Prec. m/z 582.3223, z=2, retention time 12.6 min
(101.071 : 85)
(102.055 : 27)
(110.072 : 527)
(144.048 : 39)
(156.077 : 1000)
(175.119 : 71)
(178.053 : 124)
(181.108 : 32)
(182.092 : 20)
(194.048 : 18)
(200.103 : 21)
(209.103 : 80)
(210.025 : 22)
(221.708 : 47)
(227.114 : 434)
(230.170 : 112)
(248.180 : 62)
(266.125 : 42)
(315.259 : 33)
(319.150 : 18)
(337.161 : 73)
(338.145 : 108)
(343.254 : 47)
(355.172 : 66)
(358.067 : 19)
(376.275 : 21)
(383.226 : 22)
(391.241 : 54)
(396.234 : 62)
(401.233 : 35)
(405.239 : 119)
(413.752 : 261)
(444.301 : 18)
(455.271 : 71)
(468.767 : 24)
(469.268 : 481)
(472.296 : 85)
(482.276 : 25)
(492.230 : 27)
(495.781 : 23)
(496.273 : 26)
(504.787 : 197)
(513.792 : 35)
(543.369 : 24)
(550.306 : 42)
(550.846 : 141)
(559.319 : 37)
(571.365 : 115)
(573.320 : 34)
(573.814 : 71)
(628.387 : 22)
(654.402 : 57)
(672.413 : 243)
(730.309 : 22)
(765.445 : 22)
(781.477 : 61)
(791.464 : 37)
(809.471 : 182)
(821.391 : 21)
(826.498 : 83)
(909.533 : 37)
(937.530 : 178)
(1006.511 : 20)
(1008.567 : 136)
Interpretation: (tmt)-IEVTHQAH
Reliability: very high
PTMs: a TMT 6/10/11-plex tag on the N-terminus
Molecular formula: C48[13C]4H83N14[15N]O15
Mass error: +0.2 ppm
Matched intensity: 78%
Protein match: 4-hydroxy-tetrahydrodipicolinate reductase (dapB, A0ABX6NEU1)
Position in protein: 221-228
Organism: Oceanidesulfovibrio marinus
Precursor neutral mass: 1162.630 Da
Stretches of unproven order: none
Marked peaks:
  156.08 y1
  110.07 immonium H
  469.27 b6++
  227.11 y2
  672.41 b4
  504.79 b7++
  809.47 b5
  937.53 b6
  1008.57 b7
  405.24 b5++
  571.37 b3
  230.17 cleaved tag
  338.15 y3-NH3
  101.07 immonium Q
  472.30 b2
  209.10 y2-H2O
  337.16 y3-H2O
  573.81 precursor-NH3++
  355.17 y3
  396.23 b5-H2O++
  781.48 a5
  654.40 b4-H2O
  343.25 b1
  266.13 int. HQ
  909.53 a6
  791.46 b5-H2O
  573.32 precursor-H2O++
  315.26 a1
  492.23 y4
  102.06 immonium E
  496.27 b7-NH3++
  543.37 a3
  495.78 b7-H2O++
  821.39 y7
  200.10 int. QA
  444.30 a2

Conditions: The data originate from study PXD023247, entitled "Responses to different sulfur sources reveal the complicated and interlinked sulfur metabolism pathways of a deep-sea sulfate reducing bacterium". Biological source: Oceanidesulfovibrio marinus. Recorded for this sample: run type: fraction series; strain: CS1; material: cells. The peptides result from digestion with trypsin. Instrument = Q Exactive Plus; fragmentation = HCD.